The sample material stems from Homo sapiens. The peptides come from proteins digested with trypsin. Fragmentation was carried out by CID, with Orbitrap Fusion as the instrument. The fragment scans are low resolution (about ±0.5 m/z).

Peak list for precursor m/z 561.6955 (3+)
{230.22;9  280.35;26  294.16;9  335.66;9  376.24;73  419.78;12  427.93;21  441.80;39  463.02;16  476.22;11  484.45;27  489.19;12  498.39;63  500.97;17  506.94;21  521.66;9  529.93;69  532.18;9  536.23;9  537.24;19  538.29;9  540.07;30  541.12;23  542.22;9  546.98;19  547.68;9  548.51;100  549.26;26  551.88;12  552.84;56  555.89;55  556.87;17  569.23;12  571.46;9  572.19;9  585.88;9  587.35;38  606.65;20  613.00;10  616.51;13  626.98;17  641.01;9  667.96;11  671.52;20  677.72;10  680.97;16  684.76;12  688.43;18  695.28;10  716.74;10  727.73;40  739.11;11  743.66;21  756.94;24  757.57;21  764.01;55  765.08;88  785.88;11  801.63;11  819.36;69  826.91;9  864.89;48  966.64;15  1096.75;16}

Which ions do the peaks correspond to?
376.24 is y1, 688.43 is y4, 801.63 is y5, 1096.75 is y8, 587.35 is b1, 441.80 is b4²⁺, 498.39 is b5²⁺, 555.89 is parent-H2O³⁺

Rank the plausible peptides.
[TMT6plex]-K[TMT6plex]PPTLQPSK[TMT6plex], very high, 99%